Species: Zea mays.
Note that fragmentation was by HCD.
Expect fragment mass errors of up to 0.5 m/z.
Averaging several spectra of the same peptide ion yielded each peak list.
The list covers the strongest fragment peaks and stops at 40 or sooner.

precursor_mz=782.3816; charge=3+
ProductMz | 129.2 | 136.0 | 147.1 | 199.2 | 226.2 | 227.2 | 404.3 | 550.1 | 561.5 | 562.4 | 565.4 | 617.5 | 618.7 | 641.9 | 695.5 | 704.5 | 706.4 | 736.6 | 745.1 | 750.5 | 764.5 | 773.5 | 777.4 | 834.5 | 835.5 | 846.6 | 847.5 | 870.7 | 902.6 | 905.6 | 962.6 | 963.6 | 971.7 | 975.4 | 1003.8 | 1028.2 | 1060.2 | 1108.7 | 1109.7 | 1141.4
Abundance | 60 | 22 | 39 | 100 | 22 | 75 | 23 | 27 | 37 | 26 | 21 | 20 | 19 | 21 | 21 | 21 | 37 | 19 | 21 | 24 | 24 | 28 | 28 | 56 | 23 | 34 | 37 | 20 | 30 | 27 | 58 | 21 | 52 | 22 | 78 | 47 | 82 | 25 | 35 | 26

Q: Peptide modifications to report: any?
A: Modified: yes (oxidation on M9).

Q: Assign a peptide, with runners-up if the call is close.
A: {"LLLGGAQGM(ox)HGANFGAGASSQAADK": "firm, 99%"}

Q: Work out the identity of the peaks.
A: 147.1 is y1 +K; 404.3 is y4 +AAD; 706.4 is y7 +SSQ; 777.4 is y8 +A; 834.5 is y9 +G; 905.6 is y10 +A; 962.6 is y11 +G; 1109.7 is y12 +F; 975.4 is y21 2+; 1003.8 is y22 2+ +G; 1060.2 is y23 2+ +L; 227.2 is b2 +LL; 971.7 is b21 2+; 129.2 is y1-H2O; 199.2 is a2; 745.1 is y16 2+ or y24 3+; 835.5 is y9 isotope; 963.6 is y11 isotope

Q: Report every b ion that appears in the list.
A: b2 and b21.

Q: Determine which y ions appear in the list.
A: y1, y4, y7, y8, y9, y10, y11, y12, y21, y22 and y23.